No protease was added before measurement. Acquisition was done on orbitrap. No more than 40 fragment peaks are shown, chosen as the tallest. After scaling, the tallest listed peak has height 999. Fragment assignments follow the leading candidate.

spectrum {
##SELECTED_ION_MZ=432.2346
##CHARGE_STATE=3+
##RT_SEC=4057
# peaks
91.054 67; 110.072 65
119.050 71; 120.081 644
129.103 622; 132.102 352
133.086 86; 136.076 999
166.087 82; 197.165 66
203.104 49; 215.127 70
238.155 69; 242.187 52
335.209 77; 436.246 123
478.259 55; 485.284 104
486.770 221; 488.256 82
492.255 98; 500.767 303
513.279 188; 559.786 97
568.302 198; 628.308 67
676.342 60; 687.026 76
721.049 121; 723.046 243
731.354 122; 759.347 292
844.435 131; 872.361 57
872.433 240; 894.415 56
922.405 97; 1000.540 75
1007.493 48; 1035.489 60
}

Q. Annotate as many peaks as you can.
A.
y1 +L	132.102
b2 +KL	242.187
b4 +MD	488.256
b7^2 +LRN	436.246
b8^2 +E	500.767
y5-H2O	676.342
y8-H2O	1035.489
b8-NH3^2	492.255
int LRNE	513.279
immonium Y	136.076

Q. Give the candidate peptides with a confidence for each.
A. KLMDLRNEYL
Confidence: 99%

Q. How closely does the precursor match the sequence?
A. The computed m/z is 432.2323; the error is therefore +5.3 ppm.